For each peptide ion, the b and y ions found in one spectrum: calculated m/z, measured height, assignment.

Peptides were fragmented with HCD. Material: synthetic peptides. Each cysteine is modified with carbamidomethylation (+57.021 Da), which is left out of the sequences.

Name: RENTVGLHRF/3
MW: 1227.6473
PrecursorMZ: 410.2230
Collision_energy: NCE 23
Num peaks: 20
166.086 18 y1
230.127 72 y3²⁺
251.124 32 b4²⁺
286.669 89 y4²⁺
300.659 45 b5²⁺
315.180 204 y5²⁺
322.187 25 y2
329.169 34 b6²⁺
364.714 39 y6²⁺
400.194 57 b3
454.241 24 b8²⁺
459.246 232 y3
501.242 749 b4
532.291 16 b9²⁺
572.330 87 y4
600.310 83 b5
629.352 999 y5
657.331 185 b6
728.420 45 y6
770.416 39 b7

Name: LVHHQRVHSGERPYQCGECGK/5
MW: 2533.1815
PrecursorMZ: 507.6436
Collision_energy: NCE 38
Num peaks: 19
147.113 413 y1
204.134 732 y2
213.160 135 b2
350.219 361 b3
364.165 999 y3
386.222 126 b6²⁺
493.208 252 y4
504.286 128 b8²⁺
550.229 607 y5
566.297 227 b14³⁺
608.984 240 b15³⁺
662.327 146 b16³⁺
681.334 76 b17³⁺
683.311 317 y17³⁺
710.260 359 y6
720.803 85 y12²⁺
728.997 676 y18³⁺
764.319 166 y13²⁺
832.849 84 y14²⁺

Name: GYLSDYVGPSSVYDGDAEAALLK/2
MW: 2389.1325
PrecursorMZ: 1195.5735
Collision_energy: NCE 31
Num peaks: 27
147.113 109 y1
221.092 271 b2
260.197 155 y2
334.176 229 b3
373.281 136 y3
421.208 94 b4
444.318 188 y4
515.355 163 y5
536.235 148 b5
644.398 105 y6
699.298 209 b6
715.435 250 y7
768.383 109 y15²⁺
796.894 153 y16²⁺
798.367 138 b7
830.462 51 y8
855.388 59 b8
887.483 472 y9
1002.510 268 y10
1165.573 520 y11
1264.642 149 y12
1351.674 128 y13
1438.706 73 y14
1535.759 487 y15
1592.780 999 y16
1691.849 219 y17
1854.912 36 y18

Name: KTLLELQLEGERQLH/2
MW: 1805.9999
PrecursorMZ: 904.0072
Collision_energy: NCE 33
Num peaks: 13
156.077 999 y1
230.150 167 b2
269.161 162 y2
343.234 172 b3
397.219 59 y3
456.318 96 b4
553.320 248 y4
611.831 42 y10²⁺
682.363 46 y5
698.445 63 b6
739.385 644 y6
826.473 112 b14²⁺
868.427 440 y7

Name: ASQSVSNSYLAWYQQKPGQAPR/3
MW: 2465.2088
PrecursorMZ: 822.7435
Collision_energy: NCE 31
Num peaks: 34
159.076 89 b2
175.119 119 y1
272.172 122 y2
287.135 92 b3
343.209 116 y3
374.167 186 b4
377.222 18 y7²⁺
471.267 13 y4
473.235 32 b5
505.281 21 y9²⁺
528.289 50 y5
560.267 13 b6
586.812 135 y10²⁺
625.342 999 y6
679.852 183 y11²⁺
715.370 244 y12²⁺
753.437 205 y7
761.342 18 b8
771.912 202 y13²⁺
853.444 187 y14²⁺
881.495 166 y8
896.960 193 y15²⁺
953.982 149 y16²⁺
997.498 830 y17²⁺
998.482 416 b18²⁺
1009.554 230 y9
1047.032 199 y18²⁺
1090.548 306 y19²⁺
1146.556 28 b21²⁺
1154.577 19 y20²⁺
1172.617 266 y10
1358.696 188 y11
1429.734 151 y12
1542.818 57 y13

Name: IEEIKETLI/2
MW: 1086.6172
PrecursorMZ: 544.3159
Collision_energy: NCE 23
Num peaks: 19
132.102 444 y1
243.134 880 b2
245.186 113 y2
346.234 10 y3
372.177 225 b3
422.227 57 b7²⁺
423.253 7 y7²⁺
475.276 12 y4
478.769 162 b8²⁺
485.261 105 b4
487.774 33 y8²⁺
603.371 196 y5
613.356 12 b5
716.455 210 y6
742.398 37 b6
843.446 317 b7
845.498 999 y7
956.530 534 b8
974.540 316 y8

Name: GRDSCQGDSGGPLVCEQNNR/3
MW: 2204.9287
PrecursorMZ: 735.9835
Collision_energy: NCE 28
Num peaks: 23
175.119 50 y1
403.205 115 y3
410.672 84 y6²⁺
531.263 91 y4
539.204 57 b11²⁺
565.275 403 y9²⁺
576.219 62 b5
587.731 200 b12²⁺
593.785 71 y10²⁺
644.273 156 b13²⁺
660.306 228 y5
693.807 102 b14²⁺
704.278 90 b6
820.337 999 y6
876.326 148 b8
919.405 394 y7
1020.380 116 b10
1032.489 100 y8
1077.401 360 b11
1129.542 149 y9
1243.585 62 y11
1287.538 136 b13
1386.607 57 b14

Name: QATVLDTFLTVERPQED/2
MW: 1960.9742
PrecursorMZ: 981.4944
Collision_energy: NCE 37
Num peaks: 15
200.103 563 b2
301.151 511 b3
400.219 92 b4
488.199 447 y4
644.300 628 y5
773.342 402 y6
872.411 488 y7
973.458 999 y8
1086.543 941 y9
1233.611 654 y10
1334.659 909 y11
1449.686 873 y12
1562.770 552 y13
1661.838 110 y14
1762.886 95 y15

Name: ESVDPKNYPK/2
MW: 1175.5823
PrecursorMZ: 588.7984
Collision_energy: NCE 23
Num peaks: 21
147.113 16 y1
217.082 101 b2
244.166 234 y2
316.150 37 b3
373.713 590 y6²⁺
407.229 35 y3
431.177 293 b4
431.227 47 y7²⁺
480.761 202 y8²⁺
515.746 17 b9²⁺
521.272 56 y4
524.277 267 y9²⁺
649.367 24 y5
656.325 11 b6
746.420 999 y6
770.368 25 b7
861.446 244 y7
933.431 165 b8
960.515 83 y8
1030.484 10 b9
1047.547 10 y9

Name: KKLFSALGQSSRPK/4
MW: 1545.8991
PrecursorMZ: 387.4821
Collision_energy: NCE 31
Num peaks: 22
129.102 403 b2²⁺
147.113 147 y1
244.166 213 y2
257.197 40 b2
287.669 66 y5²⁺
291.503 43 y8³⁺
351.698 80 y6²⁺
370.281 36 b3
380.209 819 y7²⁺
400.267 87 y3
423.266 39 b8²⁺
436.751 514 y8²⁺
472.270 118 y9²⁺
487.295 321 b9²⁺
487.299 321 y4
515.786 81 y10²⁺
574.327 999 b11²⁺
574.331 999 y5
604.382 36 b5
675.419 117 b6
702.389 122 y6
759.411 479 y7

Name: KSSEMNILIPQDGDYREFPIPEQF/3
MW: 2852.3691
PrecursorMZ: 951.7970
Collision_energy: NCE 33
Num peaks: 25
166.086 164 y1
216.134 19 b2
294.145 482 y2
303.166 11 b3
395.692 17 b7²⁺
423.187 49 y3
432.209 47 b4
452.234 11 b8²⁺
520.240 999 y4
563.249 85 b5
633.324 15 y5
677.292 120 b6
730.377 50 y6
790.376 296 b7
877.445 13 y7
903.460 353 b8
919.423 18 y15²⁺
924.451 10 b16²⁺
988.973 25 b17²⁺
1016.544 354 b9
1032.507 24 y17²⁺
1062.507 49 b18²⁺
1111.033 58 b19²⁺
1167.575 71 b20²⁺
1319.628 155 y22²⁺